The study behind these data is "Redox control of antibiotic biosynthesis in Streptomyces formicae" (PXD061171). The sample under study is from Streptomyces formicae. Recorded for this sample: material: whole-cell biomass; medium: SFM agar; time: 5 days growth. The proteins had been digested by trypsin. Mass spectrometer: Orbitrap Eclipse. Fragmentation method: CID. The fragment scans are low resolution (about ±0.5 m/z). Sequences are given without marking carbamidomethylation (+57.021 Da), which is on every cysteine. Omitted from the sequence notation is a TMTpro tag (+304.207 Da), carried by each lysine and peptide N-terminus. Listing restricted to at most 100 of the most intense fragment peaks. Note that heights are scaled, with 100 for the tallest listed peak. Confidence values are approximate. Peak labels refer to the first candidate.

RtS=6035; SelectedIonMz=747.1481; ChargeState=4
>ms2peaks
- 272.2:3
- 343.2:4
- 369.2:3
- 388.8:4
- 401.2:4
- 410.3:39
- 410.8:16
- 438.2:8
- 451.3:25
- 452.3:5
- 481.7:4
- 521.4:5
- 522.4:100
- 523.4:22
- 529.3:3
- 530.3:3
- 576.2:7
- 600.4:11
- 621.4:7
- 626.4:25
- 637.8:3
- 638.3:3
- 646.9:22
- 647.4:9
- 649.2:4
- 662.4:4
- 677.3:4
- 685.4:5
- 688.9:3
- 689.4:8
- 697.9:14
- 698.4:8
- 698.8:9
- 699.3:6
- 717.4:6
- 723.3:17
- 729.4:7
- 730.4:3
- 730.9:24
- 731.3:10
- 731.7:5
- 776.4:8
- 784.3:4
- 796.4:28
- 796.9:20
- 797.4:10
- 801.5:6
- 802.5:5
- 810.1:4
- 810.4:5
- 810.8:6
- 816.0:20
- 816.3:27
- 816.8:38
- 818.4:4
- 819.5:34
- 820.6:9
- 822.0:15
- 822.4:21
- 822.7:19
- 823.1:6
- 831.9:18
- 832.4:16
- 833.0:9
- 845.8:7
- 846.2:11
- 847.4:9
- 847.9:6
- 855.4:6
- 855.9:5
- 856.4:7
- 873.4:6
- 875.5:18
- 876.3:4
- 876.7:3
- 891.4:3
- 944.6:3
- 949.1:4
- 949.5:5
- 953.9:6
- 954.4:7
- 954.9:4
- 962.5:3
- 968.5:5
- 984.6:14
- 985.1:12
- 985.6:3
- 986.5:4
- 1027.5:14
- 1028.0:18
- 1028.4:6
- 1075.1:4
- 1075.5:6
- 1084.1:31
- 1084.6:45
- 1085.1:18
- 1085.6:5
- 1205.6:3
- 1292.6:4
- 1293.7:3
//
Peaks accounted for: y1 +K (451.3), y2 +A (522.4), y3 +V (621.4), y5 +PT (819.5), y5++ (410.3), y10++ (697.9), b4 (677.3), b5 +V (776.4), b6 +V (875.5), b7 +S (962.5), b9 +DQ (1205.6), b10 +S (1292.6), b12++ +WL (796.4), b13++ +A (831.9), b16++ +DEF (1028.0), b17++ +I (1084.1), y5-H2O (801.5), b11-H2O++ (730.9), y12++ or a6 (847.4), y1 M+1 (452.3), y2 M+1 (523.4), y5 M+1 (820.6), b6 M+1 (876.3), b10 M+1 (1293.7)
Ranked matches: {"N[Deamidated]AADVVSDQSWLADEFIPTVAK": 0.95}
PTMs: deamidation on N1
Calculated mass: 2984.5628 Da
Mass error: +0.2 ppm
Explained intensity: 39%
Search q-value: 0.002
Protein's organism: Streptomyces formicae
Order not fixed by the main ion series: N1-D4, D8-Q9, W11-L12, D14-F16, P18-T19